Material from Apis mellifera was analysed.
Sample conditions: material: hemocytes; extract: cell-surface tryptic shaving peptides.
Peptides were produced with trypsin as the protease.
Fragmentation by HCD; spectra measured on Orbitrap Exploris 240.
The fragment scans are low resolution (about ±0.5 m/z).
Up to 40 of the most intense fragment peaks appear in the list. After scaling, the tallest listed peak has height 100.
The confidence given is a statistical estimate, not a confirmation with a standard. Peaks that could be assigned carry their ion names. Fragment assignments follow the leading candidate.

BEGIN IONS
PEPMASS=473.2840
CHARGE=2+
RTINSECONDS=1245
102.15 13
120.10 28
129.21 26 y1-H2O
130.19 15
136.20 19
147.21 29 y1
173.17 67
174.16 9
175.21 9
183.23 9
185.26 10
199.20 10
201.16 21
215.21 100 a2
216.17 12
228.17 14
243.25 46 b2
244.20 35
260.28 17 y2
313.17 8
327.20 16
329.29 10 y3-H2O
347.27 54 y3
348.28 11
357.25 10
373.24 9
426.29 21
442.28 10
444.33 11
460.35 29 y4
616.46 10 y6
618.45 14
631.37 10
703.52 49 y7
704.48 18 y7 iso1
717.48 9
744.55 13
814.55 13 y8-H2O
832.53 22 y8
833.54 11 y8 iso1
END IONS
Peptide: IESGVISLK
Certainty: 99%
PTMs: none
Chemical formula: C42H76N10O14
Precursor error: -0.8 ppm
Backbone bonds with an ion: 7 of 8
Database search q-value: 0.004
Organism: Apis mellifera
Termini: one end was not made by the enzyme
Residues whose order the peaks leave open: G4-V5